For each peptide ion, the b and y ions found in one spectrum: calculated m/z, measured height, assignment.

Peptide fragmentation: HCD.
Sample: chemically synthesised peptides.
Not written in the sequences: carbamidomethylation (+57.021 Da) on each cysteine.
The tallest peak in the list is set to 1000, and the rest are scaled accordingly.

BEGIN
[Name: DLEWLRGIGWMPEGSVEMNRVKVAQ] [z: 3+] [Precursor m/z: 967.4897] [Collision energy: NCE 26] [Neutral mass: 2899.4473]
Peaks
147.076 / 879 y_1
218.114 / 247 y_2
229.118 / 269 b_2
358.161 / 100 b_3
445.277 / 99 y_4
473.269 / 89 y_8(2+)
587.324 / 124 y_10(2+)
613.819 / 309 b_10(2+)
659.351 / 159 y_12(2+)
772.398 / 1000 y_14(2+)
813.425 / 153 b_6
837.919 / 134 y_15(2+)
959.469 / 846 y_17(2+)
983.531 / 195 b_8
1040.552 / 151 b_9
1074.572 / 300 y_9
1226.632 / 267 b_10
1357.672 / 347 b_11
END

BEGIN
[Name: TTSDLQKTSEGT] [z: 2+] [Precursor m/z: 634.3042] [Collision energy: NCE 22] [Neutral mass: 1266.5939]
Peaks
120.066 / 85 y_1
177.087 / 234 y_2
203.103 / 592 b_2
290.135 / 32 b_3
306.130 / 103 y_3
393.162 / 74 y_4
405.162 / 194 b_4
432.227 / 29 y_8(2+)
494.209 / 125 y_5
518.246 / 224 b_5
533.257 / 226 y_10(2+)
546.264 / 208 b_10(2+)
574.775 / 362 b_11(2+)
583.780 / 126 y_11(2+)
622.304 / 470 y_6
646.304 / 251 b_6
750.363 / 508 y_7
774.399 / 107 b_7
863.447 / 238 y_8
875.447 / 192 b_8
962.479 / 207 b_9
978.474 / 215 y_9
1065.506 / 1000 y_10
1091.521 / 446 b_10
1148.543 / 102 b_11
1166.554 / 19 y_11
END

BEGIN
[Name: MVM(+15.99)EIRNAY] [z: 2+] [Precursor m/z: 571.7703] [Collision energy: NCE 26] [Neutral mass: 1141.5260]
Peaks
182.081 / 179 y_1
231.116 / 438 b_2
253.118 / 50 y_2
367.161 / 23 y_3
378.152 / 188 b_3
388.693 / 15 b_6(2+)
445.715 / 171 b_7(2+)
456.716 / 299 y_7(2+)
481.233 / 240 b_8(2+)
506.250 / 220 y_8(2+)
507.194 / 102 b_4
523.262 / 268 y_4
620.278 / 28 b_5
636.346 / 228 y_5
765.389 / 469 y_6
776.379 / 59 b_6
890.422 / 63 b_7
912.424 / 1000 y_7
961.459 / 115 b_8
1011.493 / 122 y_8
END

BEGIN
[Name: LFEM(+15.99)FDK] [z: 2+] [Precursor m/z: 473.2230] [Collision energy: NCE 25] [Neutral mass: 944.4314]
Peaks
147.113 / 44 y_1
261.160 / 256 b_2
262.140 / 27 y_2
343.147 / 8 y_5(2+)
390.202 / 22 b_3
409.208 / 55 y_3
416.681 / 123 y_6(2+)
537.238 / 18 b_4
556.244 / 111 y_4
684.306 / 6 b_5
685.286 / 1000 y_5
799.333 / 15 b_6
832.355 / 689 y_6
END

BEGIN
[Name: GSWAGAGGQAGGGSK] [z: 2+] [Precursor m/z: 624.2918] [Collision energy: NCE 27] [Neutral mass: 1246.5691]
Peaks
147.113 / 69 y_1
331.140 / 217 b_3
348.188 / 31 y_4
402.177 / 148 b_4
405.209 / 93 y_5
459.225 / 59 y_12(2+)
476.246 / 88 y_6
530.236 / 72 b_6
552.265 / 152 y_13(2+)
595.781 / 77 y_14(2+)
604.305 / 38 y_7
718.348 / 609 y_9
789.385 / 230 y_10
846.406 / 1000 y_11
917.444 / 409 y_12
END

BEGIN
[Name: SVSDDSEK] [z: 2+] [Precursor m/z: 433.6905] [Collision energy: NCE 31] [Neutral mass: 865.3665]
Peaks
147.113 / 81 y_1
187.108 / 186 b_2
276.155 / 62 y_2
363.187 / 144 y_3
390.175 / 3 y_7(2+)
478.214 / 158 y_4
593.241 / 62 y_5
680.273 / 1000 y_6
779.342 / 19 y_7
END

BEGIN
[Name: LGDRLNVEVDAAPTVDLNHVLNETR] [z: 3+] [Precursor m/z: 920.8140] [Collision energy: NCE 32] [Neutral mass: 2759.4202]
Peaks
171.113 / 177 b_2
175.119 / 396 y_1
276.167 / 619 y_2
286.140 / 107 b_3
405.209 / 66 y_3
434.735 / 194 y_7(2+)
442.241 / 113 b_4
449.243 / 321 b_8(2+)
491.757 / 150 y_8(2+)
498.777 / 154 b_9(2+)
519.252 / 283 y_4
548.299 / 197 y_9(2+)
556.291 / 959 b_10(2+)
591.809 / 240 b_11(2+)
605.812 / 182 y_10(2+)
627.328 / 68 b_12(2+)
632.336 / 766 y_5
655.347 / 203 y_11(2+)
669.368 / 142 b_6
731.405 / 598 y_6
754.397 / 933 y_13(2+)
768.436 / 287 b_7
789.915 / 141 y_14(2+)
825.434 / 109 y_15(2+)
868.464 / 504 y_7
889.968 / 203 b_17(2+)
897.479 / 472 b_8
982.506 / 500 y_8
996.547 / 175 b_9
1015.519 / 103 b_19(2+)
1095.591 / 278 y_9
1111.574 / 594 b_10
1182.611 / 310 b_11
1210.617 / 494 y_10
1253.648 / 1000 b_12
1309.686 / 164 y_11
1410.734 / 137 y_12
1507.786 / 621 y_13
1665.844 / 90 b_16
END

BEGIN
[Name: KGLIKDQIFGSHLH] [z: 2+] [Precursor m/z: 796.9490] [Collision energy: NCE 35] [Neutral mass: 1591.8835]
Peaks
156.077 / 1000 y_1
186.124 / 39 b_2
269.161 / 303 y_2
299.208 / 205 b_3
406.220 / 83 y_3
412.292 / 227 b_4
493.252 / 33 y_4
540.387 / 75 b_5
550.273 / 104 y_5
591.307 / 27 y_10(2+)
594.343 / 10 b_11(2+)
647.849 / 15 y_11(2+)
655.414 / 55 b_6
662.872 / 140 b_12(2+)
697.342 / 128 y_6
704.391 / 8 y_12(2+)
719.414 / 61 b_13(2+)
732.902 / 27 y_13(2+)
783.472 / 39 b_7
810.426 / 48 y_7
896.556 / 66 b_8
938.484 / 40 y_8
1043.625 / 30 b_9
1053.511 / 113 y_9
1100.646 / 28 b_10
1181.606 / 105 y_10
1187.678 / 85 b_11
1294.690 / 30 y_11
1324.737 / 41 b_12
1437.821 / 22 b_13
END

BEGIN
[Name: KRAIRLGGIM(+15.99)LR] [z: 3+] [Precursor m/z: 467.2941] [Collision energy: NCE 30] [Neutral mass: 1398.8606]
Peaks
175.119 / 388 y_1
285.203 / 83 b_2
288.203 / 137 y_2
313.216 / 220 b_5(2+)
331.686 / 44 y_6(2+)
435.238 / 68 y_3
469.325 / 1000 b_4
483.322 / 170 b_9(2+)
556.840 / 228 b_10(2+)
558.340 / 261 y_10(2+)
605.344 / 63 y_5
613.382 / 165 b_11(2+)
662.365 / 95 y_6
END